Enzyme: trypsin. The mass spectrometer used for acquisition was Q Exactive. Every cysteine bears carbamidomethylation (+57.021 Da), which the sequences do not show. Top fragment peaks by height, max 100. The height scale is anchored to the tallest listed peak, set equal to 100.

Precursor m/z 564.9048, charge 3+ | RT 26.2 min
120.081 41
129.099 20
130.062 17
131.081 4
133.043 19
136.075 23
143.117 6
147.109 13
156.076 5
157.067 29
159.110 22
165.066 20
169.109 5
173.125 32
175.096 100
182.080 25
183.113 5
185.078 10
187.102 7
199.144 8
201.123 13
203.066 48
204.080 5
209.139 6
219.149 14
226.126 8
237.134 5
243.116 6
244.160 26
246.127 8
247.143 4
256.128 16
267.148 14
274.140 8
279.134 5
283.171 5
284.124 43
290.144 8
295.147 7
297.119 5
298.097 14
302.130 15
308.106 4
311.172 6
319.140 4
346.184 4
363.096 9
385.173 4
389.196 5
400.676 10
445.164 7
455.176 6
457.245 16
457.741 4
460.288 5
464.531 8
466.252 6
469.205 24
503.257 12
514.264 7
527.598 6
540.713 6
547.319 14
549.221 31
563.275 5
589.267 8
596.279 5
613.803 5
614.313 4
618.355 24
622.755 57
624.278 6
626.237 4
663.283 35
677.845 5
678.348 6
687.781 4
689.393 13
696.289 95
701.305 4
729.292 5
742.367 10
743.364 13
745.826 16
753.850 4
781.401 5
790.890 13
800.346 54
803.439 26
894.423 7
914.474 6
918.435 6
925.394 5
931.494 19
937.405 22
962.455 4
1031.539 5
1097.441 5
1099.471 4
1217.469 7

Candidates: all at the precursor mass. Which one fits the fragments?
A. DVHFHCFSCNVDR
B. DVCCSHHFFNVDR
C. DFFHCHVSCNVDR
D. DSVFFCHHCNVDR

D fits best. Count the b and y ions that match: 3 for A, 2 for B, 3 for C and 13 for D.

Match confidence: 0.99
Ions assigned: [(290.144, "y2 +DR"), (503.257, "y4 +NV"), (663.283, "y5 +C"), (800.346, "y6 +H"), (400.676, "y6++"), (937.405, "y7 +H"), (469.205, "y7++"), (1097.441, "y8 +C"), (549.221, "y8++"), (622.755, "y9++ +F"), (696.289, "y10++ +F"), (464.531, "y10+++"), (745.826, "y11++ +V"), (203.066, "b2 +DS"), (540.713, "y8-NH3++"), (687.781, "y10-NH3++"), (284.124, "b3-H2O"), (274.140, "a3"), (445.164, "internal-FCH"), (455.176, "internal-FFC"), (120.081, "immonium F"), (133.043, "immonium C(cam)")]